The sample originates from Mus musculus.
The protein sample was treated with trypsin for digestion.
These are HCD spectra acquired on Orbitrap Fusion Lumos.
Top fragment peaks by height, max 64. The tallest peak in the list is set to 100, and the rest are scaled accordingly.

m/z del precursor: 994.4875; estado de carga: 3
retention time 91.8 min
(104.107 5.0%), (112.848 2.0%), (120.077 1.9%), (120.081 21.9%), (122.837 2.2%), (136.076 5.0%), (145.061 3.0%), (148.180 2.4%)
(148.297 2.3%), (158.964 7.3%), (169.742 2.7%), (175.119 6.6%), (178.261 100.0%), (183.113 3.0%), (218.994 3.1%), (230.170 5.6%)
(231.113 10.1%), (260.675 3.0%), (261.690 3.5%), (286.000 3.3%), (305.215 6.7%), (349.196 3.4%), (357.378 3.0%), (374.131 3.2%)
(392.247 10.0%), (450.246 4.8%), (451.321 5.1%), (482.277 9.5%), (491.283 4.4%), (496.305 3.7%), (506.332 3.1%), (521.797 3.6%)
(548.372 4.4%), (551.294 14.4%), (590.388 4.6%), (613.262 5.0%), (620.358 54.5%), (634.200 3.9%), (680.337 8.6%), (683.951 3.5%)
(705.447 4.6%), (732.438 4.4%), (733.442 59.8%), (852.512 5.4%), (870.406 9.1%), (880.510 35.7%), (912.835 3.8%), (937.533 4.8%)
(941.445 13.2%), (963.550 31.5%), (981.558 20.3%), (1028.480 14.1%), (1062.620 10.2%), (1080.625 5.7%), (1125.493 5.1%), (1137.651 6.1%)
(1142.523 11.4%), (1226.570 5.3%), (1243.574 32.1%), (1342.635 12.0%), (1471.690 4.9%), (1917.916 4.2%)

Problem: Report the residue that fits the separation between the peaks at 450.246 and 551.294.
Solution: The peaks are 101.048 apart, matching threonine (T) with residue mass 101.048.

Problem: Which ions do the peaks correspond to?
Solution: y1 = 175.119 | y3 = 450.246 | y4 = 551.294 | y5 = 680.337 | y6 = 870.406 | y7 = 941.445 | y8 = 1028.480 | y9 = 1142.523 | y10 = 1243.574 | y11 = 1342.635 | y12 = 1471.690 | b1 = 392.247 | b3 = 620.358 | b4 = 733.442 | b5 = 880.510 | b6 = 981.558 | b7 = 1080.625 | b8 = 1137.651 | y9-NH3 = 1125.493 | b6-H2O = 963.550 | b7-H2O = 1062.620 | a4 = 705.447 | a5 = 852.512 | internal GS = 145.061 | immonium F = 120.081 | tag ion = 305.215

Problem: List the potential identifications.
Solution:
- [TMTpro]-SLDIFTVGGSGDGEVTNSAW[Trp->Kynurenin]ETFQR [90%]

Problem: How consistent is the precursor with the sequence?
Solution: Calculated m/z 994.4864 implies an error of +1.1 ppm.

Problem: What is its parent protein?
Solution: Laminin subunit beta-1 (Lamb1, P02469), residues 712 to 736.